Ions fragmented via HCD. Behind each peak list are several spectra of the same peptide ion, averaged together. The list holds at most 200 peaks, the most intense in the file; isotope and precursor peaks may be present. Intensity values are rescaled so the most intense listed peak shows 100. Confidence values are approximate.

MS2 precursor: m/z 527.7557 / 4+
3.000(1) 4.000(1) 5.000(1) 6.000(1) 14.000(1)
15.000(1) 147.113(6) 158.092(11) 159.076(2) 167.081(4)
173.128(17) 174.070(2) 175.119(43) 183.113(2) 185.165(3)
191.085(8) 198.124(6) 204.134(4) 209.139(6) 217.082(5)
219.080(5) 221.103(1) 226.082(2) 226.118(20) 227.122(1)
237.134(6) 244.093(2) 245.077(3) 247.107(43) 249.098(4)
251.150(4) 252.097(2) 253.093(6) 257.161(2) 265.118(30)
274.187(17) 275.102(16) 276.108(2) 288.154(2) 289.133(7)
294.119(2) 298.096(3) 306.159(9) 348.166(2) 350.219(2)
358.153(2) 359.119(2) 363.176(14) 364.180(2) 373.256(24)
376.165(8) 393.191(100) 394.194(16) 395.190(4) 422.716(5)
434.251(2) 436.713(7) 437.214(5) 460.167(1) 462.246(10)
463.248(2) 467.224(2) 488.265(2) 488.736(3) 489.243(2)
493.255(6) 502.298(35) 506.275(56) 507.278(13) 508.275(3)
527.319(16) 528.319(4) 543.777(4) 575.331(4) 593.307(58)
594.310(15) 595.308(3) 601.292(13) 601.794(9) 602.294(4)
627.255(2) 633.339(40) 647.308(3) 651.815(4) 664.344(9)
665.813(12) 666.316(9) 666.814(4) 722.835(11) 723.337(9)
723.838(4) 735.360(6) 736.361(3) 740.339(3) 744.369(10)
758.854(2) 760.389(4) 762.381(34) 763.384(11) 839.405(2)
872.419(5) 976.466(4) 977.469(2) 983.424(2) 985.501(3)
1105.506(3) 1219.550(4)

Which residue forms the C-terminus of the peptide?
It is arginine (R).

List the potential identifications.
PQHVIC[+57.0215]HLTDENASISMR
Confidence in the match: confident

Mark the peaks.
175.119 [y1] | 306.159 [y2] | 393.191 [y3] | 506.275 [y4] | 593.307 [y5] | 664.344 [y6] | 437.214 [y15++++] | 226.118 [b2] | 363.176 [b3] | 462.246 [b4] | 575.331 [b5] | 735.360 [b6] | 872.419 [b7] | 436.713 [b7++] | 985.501 [b8] | 493.255 [b8++] | 543.777 [b9++] | 601.292 [b10++] | 665.813 [b11++] | 722.835 [b12++] | 158.092 [y1-NH3] | 289.133 [y2-NH3] | 376.165 [y3-NH3] | 488.265 [y4-H2O] | 288.154 [y5-H2O++] | 1219.550 [y11-NH3] | 198.124 [a2] | 434.251 [a4] | 159.076 [int. AS] | 191.085 [int. SM-CO] | 209.139 [int. HV-CO] | 217.082 [int. TD] | 219.080 [int. SM] | 226.082 [int. EN-H2O] | 237.134 [int. HV] | 244.093 [int. EN] | 245.077 [int. DE] | 251.150 [int. HL] | 298.096 [int. C[+57.0215]H] | 350.219 [int. HVI] | 359.119 [int. DEN] | 460.167 [int. TDEN] | 467.224 [int. HLTD] | 227.122 [b2 isotope] | 364.180 [b3 isotope] | 394.194 [y3 isotope] | 463.248 [b4 isotope] | 507.278 [y4 isotope] | 508.275 [y4 2nd isotope] | 594.310 [y5 isotope] | 595.308 [y5 2nd isotope] | 601.794 [b10++ isotope] | 602.294 [b10++ 2nd isotope] | 666.316 [b11++ isotope] | 666.814 [b11++ 2nd isotope] | 723.337 [b12++ isotope] | 723.838 [b12++ 2nd isotope] | 736.361 [b6 isotope]